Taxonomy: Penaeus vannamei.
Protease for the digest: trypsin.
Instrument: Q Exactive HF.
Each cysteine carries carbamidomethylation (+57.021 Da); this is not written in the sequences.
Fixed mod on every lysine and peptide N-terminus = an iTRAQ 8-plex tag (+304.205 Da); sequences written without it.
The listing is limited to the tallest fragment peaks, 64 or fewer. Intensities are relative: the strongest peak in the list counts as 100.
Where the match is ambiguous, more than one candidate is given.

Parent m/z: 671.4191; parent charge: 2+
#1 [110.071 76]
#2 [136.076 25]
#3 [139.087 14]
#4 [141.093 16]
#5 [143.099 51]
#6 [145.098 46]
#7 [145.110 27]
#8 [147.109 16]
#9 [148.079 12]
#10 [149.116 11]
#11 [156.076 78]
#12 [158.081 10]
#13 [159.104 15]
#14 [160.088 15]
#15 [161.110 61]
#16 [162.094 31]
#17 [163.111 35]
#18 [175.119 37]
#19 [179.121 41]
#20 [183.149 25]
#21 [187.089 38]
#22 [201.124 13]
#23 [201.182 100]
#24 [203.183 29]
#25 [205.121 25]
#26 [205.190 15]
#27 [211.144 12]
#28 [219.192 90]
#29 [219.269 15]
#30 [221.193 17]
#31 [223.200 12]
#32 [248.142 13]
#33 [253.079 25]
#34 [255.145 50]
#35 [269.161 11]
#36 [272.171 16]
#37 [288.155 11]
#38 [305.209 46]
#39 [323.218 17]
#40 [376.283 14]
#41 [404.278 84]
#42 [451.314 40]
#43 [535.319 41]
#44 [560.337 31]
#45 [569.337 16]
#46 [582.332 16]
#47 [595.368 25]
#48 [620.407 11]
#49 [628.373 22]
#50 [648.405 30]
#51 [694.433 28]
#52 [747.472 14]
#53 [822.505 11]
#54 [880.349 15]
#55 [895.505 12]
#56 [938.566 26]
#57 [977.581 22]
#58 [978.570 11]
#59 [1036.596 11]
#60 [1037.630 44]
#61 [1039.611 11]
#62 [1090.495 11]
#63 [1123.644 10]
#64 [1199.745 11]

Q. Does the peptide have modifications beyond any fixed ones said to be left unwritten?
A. None to report.

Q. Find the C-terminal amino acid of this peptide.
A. That is lysine (K).

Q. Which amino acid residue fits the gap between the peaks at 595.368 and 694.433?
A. The separation is 99.065, consistent with valine (V) at residue mass 99.068.

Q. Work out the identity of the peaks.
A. 305.209 = tag ion; 376.283 = a1; 404.278 = b1; 451.314 = y1; 535.319 = b2; 595.368 = y3; 620.407 = a3; 648.405 = b3; 694.433 = y4; 747.472 = b4; 938.566 = y6

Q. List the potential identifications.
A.
  VMIVGSK, 0.98

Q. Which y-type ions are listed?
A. y1, y3, y4 and y6.